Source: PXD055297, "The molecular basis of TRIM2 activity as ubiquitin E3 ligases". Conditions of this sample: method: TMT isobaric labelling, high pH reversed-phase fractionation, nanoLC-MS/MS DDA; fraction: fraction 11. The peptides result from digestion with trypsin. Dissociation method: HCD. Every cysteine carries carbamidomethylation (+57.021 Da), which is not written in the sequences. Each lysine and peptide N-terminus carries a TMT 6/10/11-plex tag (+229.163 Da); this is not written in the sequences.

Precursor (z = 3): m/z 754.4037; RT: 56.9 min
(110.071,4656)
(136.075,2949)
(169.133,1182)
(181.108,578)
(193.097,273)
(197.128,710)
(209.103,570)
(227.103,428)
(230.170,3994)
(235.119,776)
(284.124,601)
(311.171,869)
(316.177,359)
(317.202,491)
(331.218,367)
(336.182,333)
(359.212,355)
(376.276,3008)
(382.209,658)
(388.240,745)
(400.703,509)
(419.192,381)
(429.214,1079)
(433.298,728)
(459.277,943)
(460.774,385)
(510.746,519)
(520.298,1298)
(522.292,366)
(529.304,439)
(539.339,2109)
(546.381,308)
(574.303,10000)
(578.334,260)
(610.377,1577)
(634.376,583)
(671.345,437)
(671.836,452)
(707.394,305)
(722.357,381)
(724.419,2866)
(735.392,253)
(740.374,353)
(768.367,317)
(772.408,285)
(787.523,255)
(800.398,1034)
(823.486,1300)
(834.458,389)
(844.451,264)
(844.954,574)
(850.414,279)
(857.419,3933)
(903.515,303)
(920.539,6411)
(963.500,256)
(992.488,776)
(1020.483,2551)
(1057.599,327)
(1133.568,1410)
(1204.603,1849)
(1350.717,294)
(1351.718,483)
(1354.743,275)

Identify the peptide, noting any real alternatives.
#1 SAADPEGYLAHPVNAYK (secure)

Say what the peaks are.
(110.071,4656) [imm H]
(136.075,2949) [imm Y]
(169.133,1182) [int. PV-CO]
(181.108,578) [int. AH-CO]
(193.097,273) [unassigned]
(197.128,710) [int. PV]
(209.103,570) [int. AH]
(227.103,428) [int. PE]
(230.170,3994) [intact tag]
(235.119,776) [int. HP]
(284.124,601) [int. ADP]
(311.171,869) [int. PVN]
(316.177,359) [unassigned]
(317.202,491) [b1+]
(331.218,367) [unassigned]
(336.182,333) [unassigned]
(359.212,355) [unassigned]
(376.276,3008) [y1+]
(382.209,658) [int. PVNA]
(388.240,745) [b2+]
(400.703,509) [unassigned]
(419.192,381) [unassigned]
(429.214,1079) [unassigned]
(433.298,728) [unassigned]
(459.277,943) [b3+]
(460.774,385) [y6++]
(510.746,519) [unassigned]
(520.298,1298) [unassigned]
(522.292,366) [unassigned]
(529.304,439) [y7++]
(539.339,2109) [y2+]
(546.381,308) [unassigned]
(574.303,10000) [b4+]
(578.334,260) [unassigned]
(610.377,1577) [y3+]
(634.376,583) [unassigned]
(671.345,437) [unassigned]
(671.836,452) [unassigned]
(707.394,305) [y4-NH3+]
(722.357,381) [unassigned]
(724.419,2866) [y4+]
(735.392,253) [unassigned]
(740.374,353) [unassigned]
(768.367,317) [unassigned]
(772.408,285) [a6+]
(787.523,255) [unassigned]
(800.398,1034) [b6+]
(823.486,1300) [y5+]
(834.458,389) [unassigned]
(844.451,264) [y13++]
(844.954,574) [unassigned]
(850.414,279) [unassigned]
(857.419,3933) [b7+]
(903.515,303) [y6-NH3+]
(920.539,6411) [y6+]
(963.500,256) [unassigned]
(992.488,776) [a8+]
(1020.483,2551) [b8+]
(1057.599,327) [y7+]
(1133.568,1410) [b9+]
(1204.603,1849) [b10+]
(1350.717,294) [unassigned]
(1351.718,483) [unassigned]
(1354.743,275) [unassigned]